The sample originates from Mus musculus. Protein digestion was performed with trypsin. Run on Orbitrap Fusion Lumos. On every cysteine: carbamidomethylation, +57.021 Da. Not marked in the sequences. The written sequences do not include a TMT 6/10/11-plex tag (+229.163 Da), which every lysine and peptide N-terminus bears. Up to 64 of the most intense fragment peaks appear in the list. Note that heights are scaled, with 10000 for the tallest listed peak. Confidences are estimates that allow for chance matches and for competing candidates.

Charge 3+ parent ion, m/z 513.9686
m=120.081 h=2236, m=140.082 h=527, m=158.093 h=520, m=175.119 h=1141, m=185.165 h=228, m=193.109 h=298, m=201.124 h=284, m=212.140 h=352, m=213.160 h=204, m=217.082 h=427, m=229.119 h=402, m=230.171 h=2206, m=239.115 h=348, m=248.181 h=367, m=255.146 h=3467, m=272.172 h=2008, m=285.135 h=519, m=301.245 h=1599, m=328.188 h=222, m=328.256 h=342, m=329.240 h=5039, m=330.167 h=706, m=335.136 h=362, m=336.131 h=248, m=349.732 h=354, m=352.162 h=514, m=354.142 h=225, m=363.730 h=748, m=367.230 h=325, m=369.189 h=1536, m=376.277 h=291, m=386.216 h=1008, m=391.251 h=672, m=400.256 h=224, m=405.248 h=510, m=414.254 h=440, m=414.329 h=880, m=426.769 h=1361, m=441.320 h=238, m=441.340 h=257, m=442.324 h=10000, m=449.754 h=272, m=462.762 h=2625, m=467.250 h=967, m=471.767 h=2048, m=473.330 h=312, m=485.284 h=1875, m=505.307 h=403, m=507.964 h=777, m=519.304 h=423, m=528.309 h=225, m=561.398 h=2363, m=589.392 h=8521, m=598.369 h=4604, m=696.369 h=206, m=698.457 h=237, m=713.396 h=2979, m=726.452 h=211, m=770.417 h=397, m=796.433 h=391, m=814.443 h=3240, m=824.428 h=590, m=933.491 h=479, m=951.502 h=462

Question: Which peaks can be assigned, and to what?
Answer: 175.12 y1, 272.17 y2, 386.22 y3, 485.28 y4, 598.37 y5, 713.40 y6, 814.44 y7, 951.50 y8, 329.24 b1, 442.32 b2, 589.39 b3, 726.45 b4, 363.73 b4^2, 414.25 b5^2, 471.77 b6^2, 528.31 b7^2, 158.09 y1-17, 255.15 y2-17, 369.19 y3-17, 696.37 y6-17, 796.43 y7-18, 933.49 y8-18, 467.25 y8-18^2, 405.25 b5-18^2, 462.76 b6-18^2, 519.30 b7-18^2, 301.25 a1, 414.33 a2, 561.40 a3, 698.46 a4, 507.96 p-18^3, 185.17 LV-28 internal, 201.12 DL-28 internal, 213.16 LV internal, 217.08 TD internal, 229.12 DL internal, 239.12 HT internal, 285.14 FH internal, 328.19 DLV internal, 330.17 TDL internal, 336.13 HTD-18 internal, 354.14 HTD internal, 120.08 imm F, 230.17 intact tag

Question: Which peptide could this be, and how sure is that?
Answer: VLFHTDLVNPR
Chance of being right: 99%

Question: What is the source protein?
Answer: Nidogen-2 (Nid2, O88322), residues 1250 to 1260 (other genes whose proteins hold it: 1).